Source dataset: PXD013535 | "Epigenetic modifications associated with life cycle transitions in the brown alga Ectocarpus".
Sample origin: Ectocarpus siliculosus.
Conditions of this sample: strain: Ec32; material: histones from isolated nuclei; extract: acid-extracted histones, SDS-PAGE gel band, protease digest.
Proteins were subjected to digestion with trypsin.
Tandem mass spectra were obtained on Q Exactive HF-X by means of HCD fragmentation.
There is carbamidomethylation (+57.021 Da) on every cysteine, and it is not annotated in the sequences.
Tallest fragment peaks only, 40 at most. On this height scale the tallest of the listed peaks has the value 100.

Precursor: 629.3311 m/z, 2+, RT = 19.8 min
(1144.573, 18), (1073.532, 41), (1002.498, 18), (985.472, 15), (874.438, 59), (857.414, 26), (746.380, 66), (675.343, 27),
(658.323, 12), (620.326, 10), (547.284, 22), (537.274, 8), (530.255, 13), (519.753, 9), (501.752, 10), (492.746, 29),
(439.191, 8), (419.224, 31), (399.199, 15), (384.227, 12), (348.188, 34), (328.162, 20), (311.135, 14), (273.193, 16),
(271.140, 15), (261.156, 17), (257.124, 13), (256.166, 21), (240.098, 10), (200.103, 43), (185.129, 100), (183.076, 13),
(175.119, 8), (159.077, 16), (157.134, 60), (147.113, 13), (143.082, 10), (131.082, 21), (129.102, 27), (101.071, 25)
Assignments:
m/z 147.113: y1 +K
m/z 261.156: y2 +N
m/z 348.188: y3 +S
m/z 419.224: y4 +A
m/z 547.284: y5 +Q
m/z 675.343: y6 +Q
m/z 746.380: y7 +A
m/z 874.438: y8 +Q
m/z 1002.498: y9 +Q
m/z 501.752: y9++
m/z 1073.532: y10 +A
m/z 537.274: y10++
m/z 1144.573: y11 +A
m/z 185.129: b2 +IA
m/z 256.166: b3 +A
m/z 384.227: b4 +Q
m/z 129.102: y1-H2O
m/z 530.255: y5-NH3
m/z 857.414: y8-NH3
m/z 985.472: y9-NH3
m/z 492.746: y9-H2O++
m/z 157.134: a2
m/z 620.326: precursor-H2O++
m/z 131.082: internal-AS-CO
m/z 143.082: internal-AA
m/z 159.077: internal-AS
m/z 200.103: internal-AQ
m/z 257.124: internal-QQ
m/z 271.140: internal-AAQ
m/z 328.162: internal-AQQ
m/z 399.199: internal-AAQQ
m/z 101.071: immonium Q
Best match: IAAQQAQQASNK (confidence 99%)
Elemental formula: C51H88N18O19; Cleavages seen: 11 of 11; From protein: Large ribosomal subunit protein uL4 C-terminal domain-containing protein (Esi_0454_0002, D7G1N6); Species: Ectocarpus siliculosus; Measured neutral mass: 1256.648 Da